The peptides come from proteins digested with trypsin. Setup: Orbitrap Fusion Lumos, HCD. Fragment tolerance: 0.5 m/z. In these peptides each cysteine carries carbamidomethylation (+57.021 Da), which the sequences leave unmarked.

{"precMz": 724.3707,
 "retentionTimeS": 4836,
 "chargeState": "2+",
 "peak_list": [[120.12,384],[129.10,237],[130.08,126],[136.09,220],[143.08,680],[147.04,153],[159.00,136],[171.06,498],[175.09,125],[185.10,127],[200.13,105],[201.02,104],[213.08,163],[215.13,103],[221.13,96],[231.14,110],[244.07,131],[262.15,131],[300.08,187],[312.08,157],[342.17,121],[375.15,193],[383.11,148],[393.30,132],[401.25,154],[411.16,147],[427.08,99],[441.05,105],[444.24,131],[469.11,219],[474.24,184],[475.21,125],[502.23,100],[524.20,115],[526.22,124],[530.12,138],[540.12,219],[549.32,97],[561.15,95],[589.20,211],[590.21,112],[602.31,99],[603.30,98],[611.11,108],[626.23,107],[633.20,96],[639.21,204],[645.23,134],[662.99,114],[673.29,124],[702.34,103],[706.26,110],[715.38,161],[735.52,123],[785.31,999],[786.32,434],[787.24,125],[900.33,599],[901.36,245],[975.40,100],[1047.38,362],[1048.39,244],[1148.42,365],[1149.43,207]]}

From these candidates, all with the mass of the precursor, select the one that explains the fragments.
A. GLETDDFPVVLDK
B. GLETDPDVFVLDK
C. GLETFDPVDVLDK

C fits best. Matched b and y ions by option: 11 for A, 11 for B and 16 for C.

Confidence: 99%
Peak assignments:
- 785.31: y7
- 143.08: a2
- 900.33: y8
- 171.06: b2
- 786.32: y7 13C
- 120.12: Imm-F
- 1148.42: y10
- 1047.38: y9
- 901.36: y8 13C
- 1048.39: y9 13C
- 129.10: y1-H2O
- 589.20: y5
- 1149.43: y10 13C
- 639.21: y11²⁺
- 375.15: y3
- 300.08: b3
- 474.24: y4
- 715.38: prec-H2O²⁺
- 401.25: b4
- 147.04: y1
- 383.11: b4-H2O
- 530.12: b5-H2O
- 645.23: b6-H2O
- 393.30: y7²⁺
- 262.15: y2
- 244.07: y2-H2O
- 524.20: y9²⁺